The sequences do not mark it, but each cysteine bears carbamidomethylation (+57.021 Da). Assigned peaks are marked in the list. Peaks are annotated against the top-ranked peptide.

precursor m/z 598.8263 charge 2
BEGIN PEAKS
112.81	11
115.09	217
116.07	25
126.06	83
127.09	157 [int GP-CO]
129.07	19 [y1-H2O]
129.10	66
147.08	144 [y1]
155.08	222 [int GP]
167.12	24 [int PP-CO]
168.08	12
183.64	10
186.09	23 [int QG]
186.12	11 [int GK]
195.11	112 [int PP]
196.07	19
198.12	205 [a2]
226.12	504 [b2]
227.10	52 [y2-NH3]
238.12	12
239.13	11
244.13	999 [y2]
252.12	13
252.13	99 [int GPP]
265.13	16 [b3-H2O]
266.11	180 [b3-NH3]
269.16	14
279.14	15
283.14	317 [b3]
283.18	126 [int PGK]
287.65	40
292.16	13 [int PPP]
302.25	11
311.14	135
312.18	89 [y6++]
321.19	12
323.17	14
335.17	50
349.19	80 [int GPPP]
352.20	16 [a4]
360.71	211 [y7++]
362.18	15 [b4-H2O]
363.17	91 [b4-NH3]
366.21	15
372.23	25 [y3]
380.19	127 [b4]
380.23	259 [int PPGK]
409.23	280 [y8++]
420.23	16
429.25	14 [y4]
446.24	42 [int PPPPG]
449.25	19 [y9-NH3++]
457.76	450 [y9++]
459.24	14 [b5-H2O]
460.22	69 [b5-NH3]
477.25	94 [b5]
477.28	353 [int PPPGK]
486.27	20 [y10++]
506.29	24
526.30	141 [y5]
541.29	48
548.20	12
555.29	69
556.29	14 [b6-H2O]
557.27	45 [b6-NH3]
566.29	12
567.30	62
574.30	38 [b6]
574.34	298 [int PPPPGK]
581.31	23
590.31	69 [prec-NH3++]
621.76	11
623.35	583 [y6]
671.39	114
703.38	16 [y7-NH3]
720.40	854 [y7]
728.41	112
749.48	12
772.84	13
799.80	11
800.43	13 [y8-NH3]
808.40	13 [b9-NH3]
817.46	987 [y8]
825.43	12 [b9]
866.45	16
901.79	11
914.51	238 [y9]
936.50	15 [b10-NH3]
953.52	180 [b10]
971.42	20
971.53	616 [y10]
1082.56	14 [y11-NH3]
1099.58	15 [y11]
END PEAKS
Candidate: PQGPPPPPGKPQ [high, 99%]
Modified residues: none; Elemental formula: C55H85N15O15; Intensity explained: 88%; Backbone bonds with an ion: 11 of 11; Measured neutral mass: 1195.638 Da

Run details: Origin (species): Homo sapiens. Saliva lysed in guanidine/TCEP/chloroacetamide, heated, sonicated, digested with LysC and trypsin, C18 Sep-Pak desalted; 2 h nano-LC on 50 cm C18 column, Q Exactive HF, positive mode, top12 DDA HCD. Sample details: material: stimulated saliva; extract: LysC and trypsin digest; method: nano-LC C18 reversed phase, Q Exactive HF, top12 DDA HCD. For these spectra the fragmentation method was HCD.